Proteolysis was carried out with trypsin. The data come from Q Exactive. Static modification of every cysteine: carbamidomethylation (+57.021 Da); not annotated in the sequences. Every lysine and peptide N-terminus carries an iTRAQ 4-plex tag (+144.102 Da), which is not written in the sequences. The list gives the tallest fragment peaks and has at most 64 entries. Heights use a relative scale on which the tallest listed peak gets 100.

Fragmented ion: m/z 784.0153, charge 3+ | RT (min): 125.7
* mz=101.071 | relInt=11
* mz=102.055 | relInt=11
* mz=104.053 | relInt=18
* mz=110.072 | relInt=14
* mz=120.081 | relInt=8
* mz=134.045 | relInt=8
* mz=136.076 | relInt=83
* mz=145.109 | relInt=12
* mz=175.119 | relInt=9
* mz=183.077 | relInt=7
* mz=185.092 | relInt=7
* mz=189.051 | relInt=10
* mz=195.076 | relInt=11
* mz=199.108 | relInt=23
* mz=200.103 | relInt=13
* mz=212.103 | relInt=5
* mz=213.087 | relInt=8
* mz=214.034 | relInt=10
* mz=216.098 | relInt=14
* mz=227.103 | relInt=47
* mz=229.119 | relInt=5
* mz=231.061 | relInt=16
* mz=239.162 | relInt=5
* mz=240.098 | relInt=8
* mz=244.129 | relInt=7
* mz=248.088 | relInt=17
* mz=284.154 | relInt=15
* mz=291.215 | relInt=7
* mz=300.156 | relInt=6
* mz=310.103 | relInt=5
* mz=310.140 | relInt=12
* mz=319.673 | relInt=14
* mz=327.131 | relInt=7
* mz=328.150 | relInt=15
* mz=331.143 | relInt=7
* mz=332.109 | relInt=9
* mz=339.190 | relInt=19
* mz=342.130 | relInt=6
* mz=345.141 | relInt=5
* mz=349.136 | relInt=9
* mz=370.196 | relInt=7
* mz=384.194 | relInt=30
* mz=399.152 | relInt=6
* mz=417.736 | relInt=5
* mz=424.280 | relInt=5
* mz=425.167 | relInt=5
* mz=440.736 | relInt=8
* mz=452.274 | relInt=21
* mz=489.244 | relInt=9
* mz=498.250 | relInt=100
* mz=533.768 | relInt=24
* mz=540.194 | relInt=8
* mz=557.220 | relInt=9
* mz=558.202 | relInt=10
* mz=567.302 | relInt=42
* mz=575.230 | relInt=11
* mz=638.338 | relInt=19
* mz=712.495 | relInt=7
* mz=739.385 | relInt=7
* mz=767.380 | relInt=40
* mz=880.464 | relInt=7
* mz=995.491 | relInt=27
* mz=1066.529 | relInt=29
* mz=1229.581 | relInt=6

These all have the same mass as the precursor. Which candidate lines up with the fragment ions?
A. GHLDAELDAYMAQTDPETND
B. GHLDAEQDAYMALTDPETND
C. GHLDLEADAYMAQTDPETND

A (GHLDAELDAYMAQTDPETND).

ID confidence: near certain, 99%
Matched peaks:
  101.071 imm(Q)
  102.055 imm(E)
  104.053 imm(M)
  110.072 imm(H)
  134.045 y1
  136.076 imm(Y)
  145.109 intact tag
  185.092 int DP-CO
  199.108 int PE-CO
  200.103 int AQ
  213.087 int DP
  216.098 int TN
  227.103 int PE
  229.119 int LD
  231.061 y2-NH3
  248.088 y2
  284.154 b4++
  300.156 int LDA
  310.140 int PET-H2O
  319.673 b5++
  327.131 int QTD-H2O
  328.150 int PET
  331.143 int MAQ
  332.109 y3-NH3
  339.190 b2
  342.130 int DPE
  345.141 int QTD
  349.136 y3
  384.194 b6++
  424.280 a3
  440.736 b7++
  452.274 b3
  489.244 b8-H2O++
  498.250 b8++
  533.768 b9++
  557.220 y5-H2O
  558.202 y5-NH3
  567.302 b4
  575.230 y5
  638.338 b5
  739.385 a6
  767.380 b6
  880.464 b7
  995.491 b8
  1066.529 b9
  1229.581 b10